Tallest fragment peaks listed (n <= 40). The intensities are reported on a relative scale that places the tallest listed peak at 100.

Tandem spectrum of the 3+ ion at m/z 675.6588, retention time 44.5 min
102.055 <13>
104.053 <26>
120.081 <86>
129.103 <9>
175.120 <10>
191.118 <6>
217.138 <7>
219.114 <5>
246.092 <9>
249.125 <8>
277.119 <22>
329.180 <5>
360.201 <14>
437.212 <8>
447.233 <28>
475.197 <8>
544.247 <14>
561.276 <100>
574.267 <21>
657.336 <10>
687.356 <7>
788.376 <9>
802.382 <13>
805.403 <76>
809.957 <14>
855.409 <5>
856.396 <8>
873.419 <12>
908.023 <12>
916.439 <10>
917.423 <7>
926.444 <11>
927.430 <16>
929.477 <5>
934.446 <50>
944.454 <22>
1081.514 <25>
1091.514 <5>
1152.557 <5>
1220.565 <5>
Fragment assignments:
y1 +R: 175.120
y3 +GQ: 360.201
y4 +S: 447.233
y5 +N: 561.276
y7 +MI: 805.403
y8 +E: 934.446
y9 +F: 1081.514
y10 +A: 1152.557
b2 +MN: 246.092
b4 +TQ: 475.197
b5 +V: 574.267
b6 +I: 687.356
b7 +D: 802.382
b8 +A: 873.419
b9 +A: 944.454
b10 +F: 1091.514
b11 +E: 1220.565
y5-NH3: 544.247
y6-NH3: 657.336
y7-NH3: 788.376
y8-H2O: 916.439
y8-NH3: 917.423
b8-H2O: 855.409
b8-NH3: 856.396
b9-H2O: 926.444
b9-NH3: 927.430
internal AF-CO: 191.118
internal AF: 219.114
internal FE-CO: 249.125
internal FE: 277.119
internal TQV: 329.180
Imm-E: 102.055
Imm-M: 104.053
Imm-F: 120.081
Interpretation: MNTQVIDAAFEMINSGQR
ID confidence: low, 50%
Alternatives: MNTQVLDAAFEMINSGQR - low, 50%
The I/L forms fit the peaks equally well.
Measured neutral mass: 2023.955 Da

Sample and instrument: Organisms in this study: Nitratidesulfovibrio vulgaris str. Hildenborough and Methanococcus maripaludis S2. Sample details: material: whole cells; medium: CCMA medium, anaerobic, 37 °C; time: stationary phase. Digestion of the proteins employed trypsin. Setup: Orbitrap Exploris 480, HCD.